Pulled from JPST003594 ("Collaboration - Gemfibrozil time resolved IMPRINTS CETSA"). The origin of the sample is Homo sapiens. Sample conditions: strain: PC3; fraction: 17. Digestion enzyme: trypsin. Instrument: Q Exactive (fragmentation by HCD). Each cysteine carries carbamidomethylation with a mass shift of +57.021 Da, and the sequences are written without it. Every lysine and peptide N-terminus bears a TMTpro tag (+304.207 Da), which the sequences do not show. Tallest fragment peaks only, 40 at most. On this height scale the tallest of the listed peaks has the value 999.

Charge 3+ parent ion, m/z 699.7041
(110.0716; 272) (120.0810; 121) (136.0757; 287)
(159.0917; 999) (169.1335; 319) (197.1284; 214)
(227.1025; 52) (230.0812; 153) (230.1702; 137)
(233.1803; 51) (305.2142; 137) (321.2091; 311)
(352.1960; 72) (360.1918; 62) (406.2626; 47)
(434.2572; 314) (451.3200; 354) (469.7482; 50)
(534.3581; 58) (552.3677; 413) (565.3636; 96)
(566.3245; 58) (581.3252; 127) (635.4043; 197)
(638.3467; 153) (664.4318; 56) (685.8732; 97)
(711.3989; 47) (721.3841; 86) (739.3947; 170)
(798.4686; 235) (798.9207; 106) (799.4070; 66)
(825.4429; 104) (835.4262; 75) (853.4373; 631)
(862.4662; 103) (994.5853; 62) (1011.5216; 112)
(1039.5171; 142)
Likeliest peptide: EFGTNWPVYM[+15.9949]TK [very strong, 99%]
Mods: oxidation on M10
Chemical formula: C85[13C]14H147N17[15N]4O26S
Theoretical neutral mass: 2096.0898 Da
Error: +0.3 ppm
Intensity explained: 78%
Bond coverage: 9 of 11
Taxon: Homo sapiens
Neutral mass: 2096.090 Da
Stretches of unproven order: P7-V8, Y9-M10
Peaks accounted for: 451.32 y1, 552.37 y2, 862.47 y4, 434.26 b1, 581.33 b2, 638.35 b3, 739.39 b4, 853.44 b5, 1039.52 b6, 534.36 y2-H2O, 635.40 y3-CH4SO, 798.47 y4-CH4SO, 994.59 y6-CH4SO, 721.38 b4-H2O, 835.43 b5-H2O, 406.26 a1, 711.40 a4, 825.44 a5, 1011.52 a6, 169.13 int. PV-CO, 197.13 int. PV, 360.19 int. PVY, 120.08 imm(F), 136.08 imm(Y), 159.09 imm(W), 305.21 whole tag